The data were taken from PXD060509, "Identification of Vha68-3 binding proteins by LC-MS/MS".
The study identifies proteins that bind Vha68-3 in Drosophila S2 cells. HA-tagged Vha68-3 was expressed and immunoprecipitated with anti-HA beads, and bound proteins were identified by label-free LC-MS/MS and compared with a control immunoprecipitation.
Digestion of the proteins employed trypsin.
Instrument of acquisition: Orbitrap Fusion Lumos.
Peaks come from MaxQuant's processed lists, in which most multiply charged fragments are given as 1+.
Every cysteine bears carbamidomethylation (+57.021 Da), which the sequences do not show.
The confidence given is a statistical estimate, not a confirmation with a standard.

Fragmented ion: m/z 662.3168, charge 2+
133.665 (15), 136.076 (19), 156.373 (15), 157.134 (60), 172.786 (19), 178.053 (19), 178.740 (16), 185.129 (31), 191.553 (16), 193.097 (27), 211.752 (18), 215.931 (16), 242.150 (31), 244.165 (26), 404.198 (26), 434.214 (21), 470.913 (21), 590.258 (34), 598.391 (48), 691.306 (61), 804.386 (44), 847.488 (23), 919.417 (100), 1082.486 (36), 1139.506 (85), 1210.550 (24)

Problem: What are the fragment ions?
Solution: 244.17 = y2; 404.20 = y3; 590.26 = y5; 691.31 = y6; 804.39 = y7; 919.42 = y8; 1082.49 = y9; 1139.51 = y10; 1210.55 = y11; 185.13 = b2; 242.15 = b3; 157.13 = a2; 136.08 = imm. Y

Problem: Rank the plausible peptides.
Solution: LAGYDLTADCPK
Probability correct: 0.99

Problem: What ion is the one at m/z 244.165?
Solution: That's y2 at m/z 244.165, in other words the last 2 residues (PK), charge 1+.